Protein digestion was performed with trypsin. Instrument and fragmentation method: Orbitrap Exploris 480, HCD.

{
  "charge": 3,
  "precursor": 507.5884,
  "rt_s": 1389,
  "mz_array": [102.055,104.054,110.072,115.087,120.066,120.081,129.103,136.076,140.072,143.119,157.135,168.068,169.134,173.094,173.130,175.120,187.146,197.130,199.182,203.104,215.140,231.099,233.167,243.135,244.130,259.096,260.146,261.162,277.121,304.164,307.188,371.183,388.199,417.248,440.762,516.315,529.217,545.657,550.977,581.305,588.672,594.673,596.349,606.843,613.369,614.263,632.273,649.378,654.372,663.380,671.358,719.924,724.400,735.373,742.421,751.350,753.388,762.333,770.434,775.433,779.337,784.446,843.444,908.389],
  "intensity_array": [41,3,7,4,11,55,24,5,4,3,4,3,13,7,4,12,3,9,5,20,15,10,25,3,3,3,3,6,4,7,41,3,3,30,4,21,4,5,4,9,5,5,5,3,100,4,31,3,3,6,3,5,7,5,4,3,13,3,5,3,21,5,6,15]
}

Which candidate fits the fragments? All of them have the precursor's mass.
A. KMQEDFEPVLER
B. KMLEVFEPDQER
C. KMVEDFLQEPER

A (KMQEDFEPVLER). Number of matched b and y ions: 12 for A, 3 for B and 3 for C.

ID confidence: 99%
Annotation: imm. E 102.055; imm. M 104.054; imm. F 120.081; internal PV-CO 169.134; y1 175.120; internal PV 197.130; internal LE-CO 215.140; internal LE 243.135; b2 260.146; internal FE 277.121; y2 304.164; y5++ 307.188; b3 388.199; y3 417.248; y4 516.315; y5-NH3 596.349; y5 613.369; b5-H2O 614.263; b5 632.273; y6-H2O 724.400; y6 742.421; a6 751.350; b6 779.337; b7 908.389